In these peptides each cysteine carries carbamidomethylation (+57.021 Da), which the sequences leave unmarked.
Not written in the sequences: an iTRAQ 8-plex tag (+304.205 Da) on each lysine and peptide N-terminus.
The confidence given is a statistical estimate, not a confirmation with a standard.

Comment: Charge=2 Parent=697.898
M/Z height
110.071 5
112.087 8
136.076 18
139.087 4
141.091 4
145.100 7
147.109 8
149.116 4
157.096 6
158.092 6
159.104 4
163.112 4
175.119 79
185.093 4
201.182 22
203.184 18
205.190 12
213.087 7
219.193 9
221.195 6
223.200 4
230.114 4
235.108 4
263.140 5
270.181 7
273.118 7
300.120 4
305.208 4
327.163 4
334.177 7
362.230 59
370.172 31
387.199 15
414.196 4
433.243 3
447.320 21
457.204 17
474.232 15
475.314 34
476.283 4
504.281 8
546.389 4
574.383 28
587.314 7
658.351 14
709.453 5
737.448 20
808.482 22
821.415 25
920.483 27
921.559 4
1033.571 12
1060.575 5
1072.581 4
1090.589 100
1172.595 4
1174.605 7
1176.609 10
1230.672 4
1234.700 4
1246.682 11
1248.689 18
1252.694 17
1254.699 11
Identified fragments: 175.119 -> y1, 387.199 -> y3, 474.232 -> y4, 587.314 -> y5, 658.351 -> y6, 821.415 -> y7, 920.483 -> y8, 1033.571 -> y9, 362.230 -> b1, 475.314 -> b2, 574.383 -> b3, 737.448 -> b4, 808.482 -> b5, 921.559 -> b6, 158.092 -> y1-NH3, 273.118 -> y2-NH3, 370.172 -> y3-NH3, 457.204 -> y4-NH3, 447.320 -> a2, 546.389 -> a3, 709.453 -> a4, 157.096 -> internal SP-CO, 185.093 -> internal SP, 213.087 -> internal PD, 235.108 -> internal YA, 263.140 -> internal VY, 300.120 -> internal SPD, 334.177 -> internal VYA, 112.087 -> immonium R-NH3, 136.076 -> immonium Y
Hits: {"GIVYAISPDR": "99%"}
Chemical formula: C56[13C]7H103N16[15N]O18
Explained intensity: 60%
Cleavages seen: 8 of 9
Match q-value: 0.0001
Neutral mass: 1393.781 Da

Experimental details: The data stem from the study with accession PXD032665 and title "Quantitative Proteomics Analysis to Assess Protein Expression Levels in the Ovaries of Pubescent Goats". Source organism: Capra hircus. Recorded for this sample: strain: Anhui white goat; material: ovary; itraq mix: prepubertal and pubertal ovaries. Peptides were generated by digestion with trypsin. Instrument | Q Exactive HF.